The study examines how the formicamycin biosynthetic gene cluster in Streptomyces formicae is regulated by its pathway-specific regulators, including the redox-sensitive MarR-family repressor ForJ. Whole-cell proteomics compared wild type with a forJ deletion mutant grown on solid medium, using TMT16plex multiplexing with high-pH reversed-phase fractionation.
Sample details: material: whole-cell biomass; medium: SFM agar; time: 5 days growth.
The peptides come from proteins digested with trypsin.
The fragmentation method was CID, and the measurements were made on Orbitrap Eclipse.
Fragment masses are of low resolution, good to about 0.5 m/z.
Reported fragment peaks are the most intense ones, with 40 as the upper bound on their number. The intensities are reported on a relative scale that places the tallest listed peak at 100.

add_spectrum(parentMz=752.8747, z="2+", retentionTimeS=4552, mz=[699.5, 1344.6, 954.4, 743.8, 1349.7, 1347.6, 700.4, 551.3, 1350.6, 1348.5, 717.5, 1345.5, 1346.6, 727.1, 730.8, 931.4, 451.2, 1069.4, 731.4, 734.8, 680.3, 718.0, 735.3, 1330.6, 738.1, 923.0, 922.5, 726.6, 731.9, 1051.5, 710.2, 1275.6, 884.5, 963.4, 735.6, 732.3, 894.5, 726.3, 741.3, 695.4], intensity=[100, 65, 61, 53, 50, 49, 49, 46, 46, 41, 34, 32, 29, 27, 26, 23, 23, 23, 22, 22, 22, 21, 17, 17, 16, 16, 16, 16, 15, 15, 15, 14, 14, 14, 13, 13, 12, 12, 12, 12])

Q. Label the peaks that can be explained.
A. 954.4 is y7; 1069.4 is y8 +D; 551.3 is b2 +(tmtpro)-MD; 680.3 is b3 +E; 894.5 is b5 +TL; 1330.6 is b8 +SWY; 1051.5 is y8-H2O; 963.4 is b6-H2O; 743.8 is precursor-H2O++

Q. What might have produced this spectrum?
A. (tmtpro)-MDETLSWYR (99%)

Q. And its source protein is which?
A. Regulator of polyketide synthase expression (KY5_2464, A0A291Q7A4), residues 50 to 58.

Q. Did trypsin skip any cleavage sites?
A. No.